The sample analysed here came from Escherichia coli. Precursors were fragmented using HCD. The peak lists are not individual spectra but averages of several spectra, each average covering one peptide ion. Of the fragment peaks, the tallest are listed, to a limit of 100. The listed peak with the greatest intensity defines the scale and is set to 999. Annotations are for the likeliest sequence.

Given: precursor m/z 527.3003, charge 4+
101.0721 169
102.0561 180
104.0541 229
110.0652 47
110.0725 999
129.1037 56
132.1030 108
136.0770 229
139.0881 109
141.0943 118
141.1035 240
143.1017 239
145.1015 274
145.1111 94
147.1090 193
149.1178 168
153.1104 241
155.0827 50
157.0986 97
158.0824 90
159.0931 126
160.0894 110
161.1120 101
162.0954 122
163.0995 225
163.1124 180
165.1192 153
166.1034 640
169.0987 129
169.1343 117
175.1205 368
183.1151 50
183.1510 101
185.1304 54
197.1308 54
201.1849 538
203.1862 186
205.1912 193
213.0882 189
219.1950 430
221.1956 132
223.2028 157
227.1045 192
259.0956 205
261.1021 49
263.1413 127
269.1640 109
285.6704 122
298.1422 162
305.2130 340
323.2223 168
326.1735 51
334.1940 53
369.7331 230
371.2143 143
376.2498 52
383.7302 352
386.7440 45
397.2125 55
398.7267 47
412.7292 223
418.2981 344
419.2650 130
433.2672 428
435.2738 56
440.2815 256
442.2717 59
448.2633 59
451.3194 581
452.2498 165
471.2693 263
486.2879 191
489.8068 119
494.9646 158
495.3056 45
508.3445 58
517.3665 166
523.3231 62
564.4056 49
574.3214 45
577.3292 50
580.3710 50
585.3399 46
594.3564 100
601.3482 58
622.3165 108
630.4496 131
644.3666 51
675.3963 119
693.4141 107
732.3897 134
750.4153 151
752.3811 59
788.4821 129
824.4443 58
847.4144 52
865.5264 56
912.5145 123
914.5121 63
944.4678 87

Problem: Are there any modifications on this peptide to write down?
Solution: Yes, this peptide carries an iTRAQ 8-plex tag on the N-terminus.

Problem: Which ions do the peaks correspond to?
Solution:
* 175.1205 = y1+ +R
* 601.3482 = y5+
* 732.3897 = y6+ +M
* 847.4144 = y7+ +D
* 944.4678 = y8+ +P
* 442.2717 = b1+ +[+304.2054]-H
* 285.6704 = b3++ +AG
* 334.1940 = b4++ +P
* 383.7302 = b5++ +V
* 865.5264 = b6+ +V
* 433.2672 = b6++
* 489.8068 = b7++ +L
* 824.4443 = y16-NH3++
* 495.3056 = b2-H2O+
* 397.2125 = internal IAPD
* 101.0721 = imm. Q
* 104.0541 = imm. M
* 110.0725 = imm. H
* 305.2130 = whole tag

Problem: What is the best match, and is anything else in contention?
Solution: [+304.2054]-HAGPVVLIAPDMQNALR (prob. 0.99)

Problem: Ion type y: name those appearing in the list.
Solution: y1, y5, y6, y7 and y8.